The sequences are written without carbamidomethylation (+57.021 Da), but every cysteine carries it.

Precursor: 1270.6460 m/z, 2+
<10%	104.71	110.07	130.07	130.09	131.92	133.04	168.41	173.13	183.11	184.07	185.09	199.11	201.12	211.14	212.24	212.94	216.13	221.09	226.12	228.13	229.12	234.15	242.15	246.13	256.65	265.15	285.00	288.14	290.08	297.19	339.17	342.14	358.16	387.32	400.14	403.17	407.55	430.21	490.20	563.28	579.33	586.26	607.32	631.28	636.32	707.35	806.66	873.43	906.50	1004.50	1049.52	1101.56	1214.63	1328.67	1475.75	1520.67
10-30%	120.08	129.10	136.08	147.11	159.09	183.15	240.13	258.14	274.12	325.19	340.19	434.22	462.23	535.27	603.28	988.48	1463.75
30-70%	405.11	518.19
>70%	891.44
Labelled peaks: 147.11 is y1, 462.23 is y3, 563.28 is y4, 1049.52 is y8, 988.48 is b8, 1101.56 is b9, 1214.63 is b10, 1328.67 is b11, 129.10 is y1-H2O, 130.09 is y1-NH3, 258.14 is y2-H2O, 340.19 is int(PIE), 120.08 is imm. F, 136.08 is imm. Y, 159.09 is imm. W
Putative peptide: VRDFQVQDIINYPIEFTWEK - 90%
Modifications: none
Formula: C119H174N28O34
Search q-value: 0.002
Source protein: Heat shock protein hsp88 (hsp88, O74225)
Organism: Neurospora crassa
Order taken from the database: V1-D8, P13-F16, W18-E19

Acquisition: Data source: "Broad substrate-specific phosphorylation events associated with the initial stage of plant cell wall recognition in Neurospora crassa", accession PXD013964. The sample analysed here came from Neurospora crassa. Recorded for this sample: strain: FGSC 2489; genotype: wild type; medium: Vogel's salts, pre-grown on 2% sucrose; treatment: D-galacturonic acid + L-rhamnose; dose: 1 mM each; time: 2 minute. Digestion enzyme: trypsin. MS/MS acquired on Q Exactive.